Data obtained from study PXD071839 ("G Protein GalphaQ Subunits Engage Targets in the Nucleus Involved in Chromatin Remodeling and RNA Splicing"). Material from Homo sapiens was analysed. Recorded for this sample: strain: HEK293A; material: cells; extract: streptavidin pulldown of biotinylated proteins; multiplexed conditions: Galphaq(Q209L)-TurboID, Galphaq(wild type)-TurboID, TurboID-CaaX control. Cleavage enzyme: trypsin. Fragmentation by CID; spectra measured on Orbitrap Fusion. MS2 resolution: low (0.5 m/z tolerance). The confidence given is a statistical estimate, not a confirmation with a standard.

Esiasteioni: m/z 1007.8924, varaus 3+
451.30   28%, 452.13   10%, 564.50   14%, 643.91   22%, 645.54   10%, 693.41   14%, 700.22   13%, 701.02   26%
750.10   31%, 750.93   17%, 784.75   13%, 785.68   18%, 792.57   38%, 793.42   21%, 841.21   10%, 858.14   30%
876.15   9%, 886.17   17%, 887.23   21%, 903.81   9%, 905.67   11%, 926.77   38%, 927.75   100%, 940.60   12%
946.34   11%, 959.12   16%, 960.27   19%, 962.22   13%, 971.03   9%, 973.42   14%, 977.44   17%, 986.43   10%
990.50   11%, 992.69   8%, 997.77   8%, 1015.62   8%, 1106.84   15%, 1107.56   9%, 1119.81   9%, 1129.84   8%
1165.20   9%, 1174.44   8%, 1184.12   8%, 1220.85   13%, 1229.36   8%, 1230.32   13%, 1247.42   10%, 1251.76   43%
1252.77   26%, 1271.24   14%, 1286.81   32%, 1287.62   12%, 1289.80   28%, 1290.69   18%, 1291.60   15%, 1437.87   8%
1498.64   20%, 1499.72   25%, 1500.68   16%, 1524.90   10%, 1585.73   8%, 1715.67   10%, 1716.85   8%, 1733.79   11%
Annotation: y1 +K(+304.21) at 451.30, y2 +I at 564.50, y3 +E at 693.41, y4 +V at 792.57, y5 +I at 905.67, y6 +S at 992.69, y9 +PLS at 1289.80, y9^2 at 645.54, b11 at 1498.64, b11^2 at 750.10, b12 +S at 1585.73, b16^2 at 1015.62, b19^2 +SIV at 1165.20, b13-H2O^2 at 858.14, b18-H2O^2 at 1106.84, y9 13C at 1290.69
Leading candidate: (+304.21)-FMTDSTGEILVSFPLSSIVEIK(+304.21), high, 99%
Mods: a TMTpro tag on the N-terminus and a TMTpro tag on K22
Elemental formula: C126[13C]14H227N25[15N]4O41S
Theoretical neutral mass: 3020.6641 Da
Precursor error: -2.9 ppm
Backbone bonds with an ion: 9 of 21
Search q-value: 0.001
Protein: Synaptosomal-associated protein 47 (SNAP47, Q5SQN1)
Location: 81-102
Protein's organism: Homo sapiens
Neutral mass: 3020.655 Da
Stretches of unproven order: F1-V11, P14-S16